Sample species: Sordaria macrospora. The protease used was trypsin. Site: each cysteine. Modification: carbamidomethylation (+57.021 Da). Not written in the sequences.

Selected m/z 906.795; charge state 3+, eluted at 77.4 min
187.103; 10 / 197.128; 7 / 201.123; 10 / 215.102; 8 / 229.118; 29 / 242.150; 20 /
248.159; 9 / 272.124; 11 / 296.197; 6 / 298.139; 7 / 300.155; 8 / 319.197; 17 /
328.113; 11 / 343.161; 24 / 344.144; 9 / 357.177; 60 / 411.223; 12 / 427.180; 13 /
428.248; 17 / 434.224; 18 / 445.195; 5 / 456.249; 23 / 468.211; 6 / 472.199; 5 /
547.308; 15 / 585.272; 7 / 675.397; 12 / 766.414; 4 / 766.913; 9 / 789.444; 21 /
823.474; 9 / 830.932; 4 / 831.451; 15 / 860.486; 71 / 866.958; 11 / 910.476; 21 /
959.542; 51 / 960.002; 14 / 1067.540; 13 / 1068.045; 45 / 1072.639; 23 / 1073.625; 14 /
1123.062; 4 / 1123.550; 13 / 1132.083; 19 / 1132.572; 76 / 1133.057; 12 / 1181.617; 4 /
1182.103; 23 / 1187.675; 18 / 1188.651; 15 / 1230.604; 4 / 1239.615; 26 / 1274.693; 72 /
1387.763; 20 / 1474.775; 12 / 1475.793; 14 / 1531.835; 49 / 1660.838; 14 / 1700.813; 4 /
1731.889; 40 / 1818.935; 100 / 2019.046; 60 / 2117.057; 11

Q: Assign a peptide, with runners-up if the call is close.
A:
- GALDVEDTVSAEGSLSDLVANKLDATK: almost certain, 99%

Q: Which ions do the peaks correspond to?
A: 248.159 -> y2+, 319.197 -> y3+, 434.224 -> y4+, 547.308 -> y5+, 675.397 -> y6+, 789.444 -> y7+, 860.486 -> y8+, 959.542 -> y9+, 1072.639 -> y10+, 1187.675 -> y11+, 1274.693 -> y12+, 1387.763 -> y13+, 1531.835 -> y15+, 766.414 -> y15++, 830.932 -> y16++, 1731.889 -> y17+, 1818.935 -> y18+, 2019.046 -> y20+, 1067.540 -> y21++, 1132.083 -> y22++, 1181.617 -> y23++, 242.150 -> b3+, 357.177 -> b4+, 456.249 -> b5+, 2117.057 -> y21-NH3+, 1123.062 -> y22-H2O++, 1123.550 -> y22-NH3++, 1230.604 -> y24-NH3++, 428.248 -> a5+, 201.123 -> int. TV, 215.102 -> int. DV, 229.118 -> int. LD, 300.155 -> int. ALD, 344.144 -> int. DVE, 445.195 -> int. VEDT

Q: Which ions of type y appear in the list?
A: y2, y3, y4, y5, y6, y7, y8, y9, y10, y11, y12, y13, y15, y16, y17, y18, y20, y21, y22 and y23.

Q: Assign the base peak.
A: You are looking at y18+ at m/z 1818.935, which corresponds to the last 18 residues (SAEGSLSDLVANKLDATK), charge 1+.

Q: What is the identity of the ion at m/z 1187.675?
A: The peak at m/z 1187.675 belongs to y11+, i.e. the last 11 residues (DLVANKLDATK), charge 1+.

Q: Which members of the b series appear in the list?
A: b3, b4 and b5.